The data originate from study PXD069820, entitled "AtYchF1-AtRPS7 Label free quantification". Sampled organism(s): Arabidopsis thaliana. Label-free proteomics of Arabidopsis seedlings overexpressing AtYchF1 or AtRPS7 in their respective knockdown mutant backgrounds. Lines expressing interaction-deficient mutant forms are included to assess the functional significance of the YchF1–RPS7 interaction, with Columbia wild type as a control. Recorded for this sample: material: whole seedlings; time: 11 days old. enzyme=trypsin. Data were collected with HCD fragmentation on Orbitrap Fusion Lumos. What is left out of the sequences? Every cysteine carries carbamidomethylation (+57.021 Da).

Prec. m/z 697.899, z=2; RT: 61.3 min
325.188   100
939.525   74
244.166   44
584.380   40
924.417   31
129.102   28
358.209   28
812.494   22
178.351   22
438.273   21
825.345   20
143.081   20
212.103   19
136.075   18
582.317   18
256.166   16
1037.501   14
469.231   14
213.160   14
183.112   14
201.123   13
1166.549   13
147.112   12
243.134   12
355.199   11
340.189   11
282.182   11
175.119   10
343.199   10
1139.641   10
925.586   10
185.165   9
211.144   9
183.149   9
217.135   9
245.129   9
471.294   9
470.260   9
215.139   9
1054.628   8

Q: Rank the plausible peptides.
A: [+43.0058]-VISIPLEELPNK
Est. probability: 85%
Alternative assignments: another sequence or form [15%]

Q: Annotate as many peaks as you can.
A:
129.102	y(1)-18
143.081	b(1)
147.112	y(1)
183.112	int(IS-18)
183.149	int(IP-28)
201.123	int(IS)
211.144	int(IP)
212.103	int(PN)
215.139	int(LE-28)
243.134	int(LE)
256.166	b(2)
325.188	b(3)-18
340.189	int(PLE)
343.199	b(3)
358.209	y(3)
438.273	b(4)-18
469.231	int(PLEE)
470.260	y(8)^2
471.294	y(4)
582.317	y(5)-18
939.525	y(8)
1139.641	y(10)